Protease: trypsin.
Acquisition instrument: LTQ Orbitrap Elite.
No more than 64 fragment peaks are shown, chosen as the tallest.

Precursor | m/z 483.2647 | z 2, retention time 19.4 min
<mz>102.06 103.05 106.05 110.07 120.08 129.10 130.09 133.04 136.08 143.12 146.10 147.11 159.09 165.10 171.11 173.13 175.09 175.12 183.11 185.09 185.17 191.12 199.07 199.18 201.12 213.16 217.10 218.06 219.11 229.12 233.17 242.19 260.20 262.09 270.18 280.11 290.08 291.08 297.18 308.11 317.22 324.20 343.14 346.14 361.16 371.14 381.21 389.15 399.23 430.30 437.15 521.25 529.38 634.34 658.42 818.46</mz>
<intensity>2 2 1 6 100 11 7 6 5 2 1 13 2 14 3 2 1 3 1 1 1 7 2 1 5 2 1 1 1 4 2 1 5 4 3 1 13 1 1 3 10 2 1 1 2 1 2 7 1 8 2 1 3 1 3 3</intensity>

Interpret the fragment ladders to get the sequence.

Charge 2+ and m/z 483.2647 put the neutral mass of the precursor at 964.515 Da.

From a start of water plus a proton (19.018), the y ions read from the C-terminal end:
y1 147.11: +128.09 = K
y2 260.20: +113.09 = L/I
y3 317.22: +57.02 = G
y4 430.30: +113.08 = L/I
y5 529.38: +99.08 = V
y6 658.42: +129.04 = E
y7 818.46: +160.04 = C(+57.02)
What remains between the final y ion and the whole peptide (MH+)? 147.06 = F

Take a proton (1.007) as the start and read the b series from the N-terminus:
b2 308.11: +307.10 = a gap consistent with C(+57.02) + F
b3 437.15: +129.04 = E

The peptide in the match is FC(cam)EVLGLK, at 964.505 Da by calculation. These steps cannot tell L from I.

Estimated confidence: 99%
Annotated peaks:
imm. E 102.06
imm. F 120.08
y1-H2O 129.10
y1-NH3 130.09
imm. C(cam) 133.04
int. LG-CO 143.12
y1 147.11
int. LG 171.11
int. VL-CO 185.17
int. EV-CO 201.12
int. VL 213.16
int. EV 229.12
y2-H2O 242.19
y2 260.20
int. C(cam)E-CO 262.09
int. VLG 270.18
a2 280.11
int. C(cam)E 290.08
b2 308.11
y3 317.22
int. C(cam)EV-H2O 371.14
int. C(cam)EV 389.15
int. EVLG 399.23
y4 430.30
b3 437.15
y5 529.38
y6 658.42
y7 818.46